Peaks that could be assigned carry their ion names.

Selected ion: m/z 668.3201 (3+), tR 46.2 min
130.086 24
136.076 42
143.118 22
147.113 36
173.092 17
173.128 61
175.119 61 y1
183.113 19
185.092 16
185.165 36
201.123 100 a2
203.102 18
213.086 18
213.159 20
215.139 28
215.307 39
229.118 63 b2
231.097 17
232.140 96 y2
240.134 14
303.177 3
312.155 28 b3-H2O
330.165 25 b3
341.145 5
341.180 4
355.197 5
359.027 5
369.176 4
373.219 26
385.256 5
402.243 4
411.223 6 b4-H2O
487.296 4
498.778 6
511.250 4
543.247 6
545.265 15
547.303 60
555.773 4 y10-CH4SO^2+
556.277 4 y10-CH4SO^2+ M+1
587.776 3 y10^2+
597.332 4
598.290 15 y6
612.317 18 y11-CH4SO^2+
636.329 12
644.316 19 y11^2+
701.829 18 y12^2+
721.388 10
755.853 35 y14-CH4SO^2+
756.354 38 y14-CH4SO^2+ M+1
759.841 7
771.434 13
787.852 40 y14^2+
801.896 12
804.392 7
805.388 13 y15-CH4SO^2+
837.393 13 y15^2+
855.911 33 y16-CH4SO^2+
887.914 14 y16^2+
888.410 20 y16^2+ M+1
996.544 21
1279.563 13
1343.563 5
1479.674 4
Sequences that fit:
1. VETVGDDISWM(+15.99)RPGPDGR (fairly confident)
Mods: oxidation on M11
Elemental formula: C84H131N25O30S
Intensity explained: 49%
Bond coverage: 9 of 17
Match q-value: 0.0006
Neutral mass: 2001.938 Da

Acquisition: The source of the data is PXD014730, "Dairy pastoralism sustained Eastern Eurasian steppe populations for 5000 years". Sample details: organism: Homo sapiens (ancient); material: dental calculus; extract: demineralized, SP3 protein extraction. Proteins were subjected to digestion with trypsin. MS/MS acquired on Q Exactive.